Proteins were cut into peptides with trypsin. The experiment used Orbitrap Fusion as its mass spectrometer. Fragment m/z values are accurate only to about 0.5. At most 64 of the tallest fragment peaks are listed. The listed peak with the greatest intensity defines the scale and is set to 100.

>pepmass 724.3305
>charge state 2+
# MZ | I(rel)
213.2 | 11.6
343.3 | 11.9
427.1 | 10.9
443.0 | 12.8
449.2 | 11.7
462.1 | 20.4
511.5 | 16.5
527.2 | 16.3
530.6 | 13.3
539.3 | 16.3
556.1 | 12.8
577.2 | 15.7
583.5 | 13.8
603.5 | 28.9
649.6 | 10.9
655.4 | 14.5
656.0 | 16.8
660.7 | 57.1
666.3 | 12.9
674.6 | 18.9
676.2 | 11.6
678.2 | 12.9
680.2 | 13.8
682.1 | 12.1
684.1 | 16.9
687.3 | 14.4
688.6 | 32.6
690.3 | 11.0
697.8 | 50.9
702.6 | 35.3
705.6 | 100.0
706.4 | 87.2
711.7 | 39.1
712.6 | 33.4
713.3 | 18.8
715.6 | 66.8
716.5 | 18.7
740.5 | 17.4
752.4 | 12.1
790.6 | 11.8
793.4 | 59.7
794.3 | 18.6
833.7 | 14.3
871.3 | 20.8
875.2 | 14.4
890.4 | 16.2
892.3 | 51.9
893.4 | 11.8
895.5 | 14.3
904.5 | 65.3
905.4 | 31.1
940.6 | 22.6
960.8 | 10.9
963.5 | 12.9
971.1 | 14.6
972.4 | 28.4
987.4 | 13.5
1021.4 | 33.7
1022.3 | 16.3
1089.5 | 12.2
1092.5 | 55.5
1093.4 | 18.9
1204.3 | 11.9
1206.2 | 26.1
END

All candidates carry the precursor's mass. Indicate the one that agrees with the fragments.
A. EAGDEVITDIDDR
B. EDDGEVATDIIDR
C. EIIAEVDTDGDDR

The answer is C, EIIAEVDTDGDDR.

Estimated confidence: 0.99
Fragment ions: 427.1 = b4; 462.1 = y4; 511.5 = y9++; 556.1 = b5; 577.2 = y5; 603.5 = y11++; 655.4 = b6; 678.2 = y6; 715.6 = parent-H2O++; 752.4 = b7-H2O; 793.4 = y7; 794.3 = y7 13C; 871.3 = b8; 892.3 = y8; 893.4 = y8 13C; 1021.4 = y9; 1022.3 = y9 13C; 1092.5 = y10; 1093.4 = y10 13C